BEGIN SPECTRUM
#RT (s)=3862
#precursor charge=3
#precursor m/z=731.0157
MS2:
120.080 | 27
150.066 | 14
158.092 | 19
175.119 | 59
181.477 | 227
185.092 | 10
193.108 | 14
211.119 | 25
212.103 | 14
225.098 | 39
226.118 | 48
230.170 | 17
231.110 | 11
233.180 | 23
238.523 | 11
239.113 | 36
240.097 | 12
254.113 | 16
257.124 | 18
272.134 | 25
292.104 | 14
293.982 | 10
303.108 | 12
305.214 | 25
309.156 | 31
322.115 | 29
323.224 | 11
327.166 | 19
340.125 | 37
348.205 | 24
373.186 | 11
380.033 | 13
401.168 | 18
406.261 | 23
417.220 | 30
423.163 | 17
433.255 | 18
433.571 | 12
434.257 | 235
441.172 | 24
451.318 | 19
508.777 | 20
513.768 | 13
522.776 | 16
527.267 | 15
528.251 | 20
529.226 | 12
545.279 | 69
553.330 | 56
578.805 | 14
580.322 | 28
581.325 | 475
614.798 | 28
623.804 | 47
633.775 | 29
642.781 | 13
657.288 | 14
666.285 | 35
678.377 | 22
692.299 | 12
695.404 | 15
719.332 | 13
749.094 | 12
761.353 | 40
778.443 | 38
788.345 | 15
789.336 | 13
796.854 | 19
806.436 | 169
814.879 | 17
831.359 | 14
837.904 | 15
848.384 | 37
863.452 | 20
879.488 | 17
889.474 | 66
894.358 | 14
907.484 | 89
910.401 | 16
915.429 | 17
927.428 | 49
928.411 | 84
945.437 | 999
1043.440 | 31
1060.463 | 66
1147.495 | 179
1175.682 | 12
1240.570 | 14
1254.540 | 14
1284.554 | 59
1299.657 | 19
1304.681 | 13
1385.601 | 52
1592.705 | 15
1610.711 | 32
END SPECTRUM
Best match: (tmtpro)-EFPQTHSDPSSEQQNR
Match confidence: 0.99
Modified residues: a TMTpro tag on the N-terminus; Chemical formula: C85[13C]7H140N26[15N]2O34; Explained intensity: 82%; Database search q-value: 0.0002; From protein: Glucocorticoid receptor (Nr3c1, P06537); Position in protein: 173-188; Observed mass: 2190.025 Da; Order taken from the database: S11-E12, Q14-N15
Peak assignments:
  120.080 immonium F
  158.092 y1-NH3
  175.119 y1
  185.092 int PS
  211.119 int TH-CO
  225.098 int HS
  226.118 int PQ
  239.113 int TH
  257.124 int QQ
  272.134 y2-NH3
  305.214 intact tag
  309.156 int PQT-H2O
  322.115 int HSD-H2O
  327.166 int PQT
  340.125 int HSD
  373.186 int FPQ
  401.168 int PSSE
  406.261 a1
  417.220 y3
  434.257 b1
  441.172 int THSD
  513.768 b6-H2O++
  522.776 b6++
  527.267 y4-H2O
  528.251 y4-NH3
  529.226 int PSSEQ
  545.279 y4
  553.330 a2
  581.325 b2
  614.798 b8-H2O++
  623.804 b8++
  633.775 y11-H2O++
  642.781 y11++
  657.288 y5-NH3
  666.285 int PQTHSD
  678.377 b3
  761.353 y6
  778.443 a4
  796.854 y14-H2O++
  806.436 b4
  814.879 b12-H2O++
  831.359 y7-NH3
  848.384 y7
  879.488 a5
  889.474 b5-H2O
  907.484 b5
  927.428 y8-H2O
  928.411 y8-NH3
  945.437 y8
  1043.440 y9-NH3
  1060.463 y9
  1147.495 y10
  1284.554 y11
  1385.601 y12
  1592.705 y14-H2O
  1610.711 y14

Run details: Species in the dataset: Homo sapiens and Mus musculus. Peptides were produced with trypsin as the protease. The peptide ions were fragmented by HCD; the mass spectrometer was Orbitrap Eclipse.